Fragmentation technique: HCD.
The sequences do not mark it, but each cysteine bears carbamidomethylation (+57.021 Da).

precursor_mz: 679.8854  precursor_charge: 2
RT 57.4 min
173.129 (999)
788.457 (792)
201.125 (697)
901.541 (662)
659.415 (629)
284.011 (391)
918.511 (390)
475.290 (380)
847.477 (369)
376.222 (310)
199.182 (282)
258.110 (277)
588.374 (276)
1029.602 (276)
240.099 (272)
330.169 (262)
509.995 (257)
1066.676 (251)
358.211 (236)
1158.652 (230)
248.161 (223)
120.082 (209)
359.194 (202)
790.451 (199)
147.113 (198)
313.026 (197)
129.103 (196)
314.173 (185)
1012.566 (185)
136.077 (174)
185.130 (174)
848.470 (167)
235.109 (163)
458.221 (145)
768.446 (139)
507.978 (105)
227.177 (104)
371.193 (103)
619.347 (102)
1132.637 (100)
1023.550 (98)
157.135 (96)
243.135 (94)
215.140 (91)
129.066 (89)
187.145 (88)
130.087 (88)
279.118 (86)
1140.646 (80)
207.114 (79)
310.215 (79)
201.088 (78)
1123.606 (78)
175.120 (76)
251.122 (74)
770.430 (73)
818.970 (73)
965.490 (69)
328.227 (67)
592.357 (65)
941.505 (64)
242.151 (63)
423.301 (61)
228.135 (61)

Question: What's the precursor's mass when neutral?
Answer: Computed: 1357.756 Da. Method: (m/z − 1.00728) × 2.

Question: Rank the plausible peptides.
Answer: SLEQLEALVQTK (99%)

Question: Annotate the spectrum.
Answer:
y1-H2O 129.103
y1-NH3 130.087
y1 147.113
internal AL-CO 157.135
a2 173.129
internal AL 185.130
internal EA 201.088
b2 201.125
internal LE-CO 215.140
internal VQ 228.135
internal EQ-H2O 240.099
internal QL 242.151
internal LE 243.135
y2 248.161
internal EQ 258.110
internal LEA 314.173
b3 330.169
y3-H2O 358.211
y3-NH3 359.194
internal LEQ 371.193
y3 376.222
b4 458.221
y4 475.290
y5 588.374
y6 659.415
y7 788.457
y8 901.541
y9-NH3 1012.566
y9 1029.602
y10-H2O 1140.646
y10 1158.652

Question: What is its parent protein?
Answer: Homer protein homolog 3 (HOMER3, Q9NSC5), residues 256 to 267.

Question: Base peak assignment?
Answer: What appears at m/z 173.129 is a2, namely the first 2 residues (SL), charge 1+, minus CO.

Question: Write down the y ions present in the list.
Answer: y1, y2, y3, y4, y5, y6, y7, y8, y9 and y10.